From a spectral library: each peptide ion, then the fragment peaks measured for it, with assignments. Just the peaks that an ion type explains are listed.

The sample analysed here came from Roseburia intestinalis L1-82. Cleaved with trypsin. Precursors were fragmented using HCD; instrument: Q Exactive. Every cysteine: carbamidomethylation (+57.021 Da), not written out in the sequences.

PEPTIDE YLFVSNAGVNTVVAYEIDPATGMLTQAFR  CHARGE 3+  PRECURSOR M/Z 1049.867
216.098 5 int NT
229.118 5 int ID
230.112 5 int TQ
235.107 13 int AY
249.159 19 a2
261.159 4 int LF
265.118 9 int YE-28
270.144 7 int PAT
272.106 5 int TGM-18
277.154 26 b2
284.124 5 int DPA
290.116 6 int TGM
293.113 18 int YE
297.155 5 int VNT-18
315.166 5 int VNT
322.187 11 y2
340.149 5 int EID-18
358.160 5 int EID
364.150 8 int AYE
393.224 12 y3
424.222 14 b3
521.223 4 int YEID
521.281 6 y4
523.291 6 b4
587.808 6 y11-18^2
596.810 13 y11^2
622.331 16 y5
735.412 12 y6
795.404 6 b7
866.457 6 y7
923.478 24 y8
951.491 5 b9
1024.522 22 y9
1095.565 9 y10
1166.579 7 b11
1174.603 5 y11-18
1192.614 100 y11
1247.639 5 b12-18
1248.636 5 b12-17
1265.658 6 b12
1307.641 36 y12
1420.725 16 y13
1549.770 7 y14
1550.773 8 y14 13C
1712.842 5 y15
1783.869 5 y16
P(correct): 0.99

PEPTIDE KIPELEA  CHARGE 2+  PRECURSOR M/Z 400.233
70.066 24 imm P
84.045 42 imm E-18
84.081 36 imm K-17
86.097 90 imm L/I
90.055 100 y1
101.108 2 a1
102.055 99 imm E
201.087 54 y2-18
214.192 4 a2
219.097 4 y2
224.176 3 b2-18
234.644 3 b4^2
242.186 9 b2
314.171 1 y3-18
332.180 1 y3
340.186 63 int IPE
440.287 2 a4
451.256 4 b4-17
468.281 20 b4
469.229 27 int PELE
553.371 14 a5
558.277 4 y5
564.339 7 b5-17
581.364 8 b5
P(correct): 0.95

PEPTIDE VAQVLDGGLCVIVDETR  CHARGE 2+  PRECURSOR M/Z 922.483
143.118 9 a2
171.113 18 b2
175.119 9 y1
185.165 5 int VL-28
200.103 17 int AQ
200.139 13 int QV-28
201.123 2 int LD-28
213.160 8 int VL
228.134 12 int QV
229.118 3 int LD
230.077 2 int DGG
271.176 6 a3
276.167 19 y2
282.145 2 b3-17
299.171 100 b3
312.228 3 int VIV
328.186 3 int VLD
341.218 4 int QVL
343.161 4 int LDGG
370.245 9 a4
387.199 2 y3-18
398.240 20 b4
405.209 24 y3
412.255 8 int AQVL
456.246 3 int QVLD
483.329 3 a5
511.324 5 b5
520.236 17 y4
619.304 18 y5
732.388 20 y6
740.393 3 b8
828.425 4 y15-18^2
831.456 10 y7
991.487 26 y8
1104.572 10 y9
1161.593 16 y10
1218.615 57 y11
1315.631 3 y12-18
1316.625 3 y12-17
1333.642 64 y12
1428.713 3 y13-18
1446.726 56 y13
1545.794 18 y14
P(correct): 0.99

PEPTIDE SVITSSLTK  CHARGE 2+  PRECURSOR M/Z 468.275
72.081 13 imm V
74.061 2 imm T
84.081 5 imm K-17
86.097 56 imm L/I
129.102 7 y1-18
130.086 2 y1-17
147.113 6 y1
159.113 100 a2
187.108 28 b2
187.144 4 int IT-28
197.128 1 int IT-18
215.139 6 int IT
230.150 2 y2-18
248.160 10 y2
258.108 2 int TSS-18
276.119 1 int TSS
300.192 1 b3
361.244 3 y3
389.203 3 int ITSS
448.277 3 y4
535.309 9 y5
618.346 2 y6-18
636.356 21 y6
731.430 3 y7-18
749.440 22 y7
P(correct): 0.99